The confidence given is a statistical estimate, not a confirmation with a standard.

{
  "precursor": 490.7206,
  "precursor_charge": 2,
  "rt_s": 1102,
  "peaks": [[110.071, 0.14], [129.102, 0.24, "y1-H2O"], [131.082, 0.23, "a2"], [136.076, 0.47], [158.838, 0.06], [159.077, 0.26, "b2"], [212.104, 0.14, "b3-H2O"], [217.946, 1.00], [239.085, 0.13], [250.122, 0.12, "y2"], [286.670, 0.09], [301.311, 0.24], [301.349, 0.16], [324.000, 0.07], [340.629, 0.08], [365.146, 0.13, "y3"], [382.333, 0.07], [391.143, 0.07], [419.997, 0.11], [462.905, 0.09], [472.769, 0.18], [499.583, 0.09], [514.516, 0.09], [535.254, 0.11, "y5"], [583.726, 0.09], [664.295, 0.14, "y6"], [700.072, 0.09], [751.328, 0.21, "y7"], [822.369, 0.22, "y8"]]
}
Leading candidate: ASASEAVDCK
Assignment confidence: secure, 99%
Close rivals: none in contention
Calculated mass: 979.4281 Da
Error: -1.4 ppm
Matched intensity: 35%
Bonds covered: 6 of 9
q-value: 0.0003
From protein: Neuropilin and tolloid-like protein 1 (Neto1, Q8R4I7)
Position in protein: 194-203
Taxon: Mus musculus
Order not fixed by the main ion series: A1-S2, A6-V7, C9-K10

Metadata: The sample was obtained from Mus musculus. Conditions of this sample: strain: C57BL/10J; extract: SDS lysate, MED FASP LysC and trypsin digest. The sample was digested using trypsin. MS instrument: Q Exactive HF | fragmentation: HCD.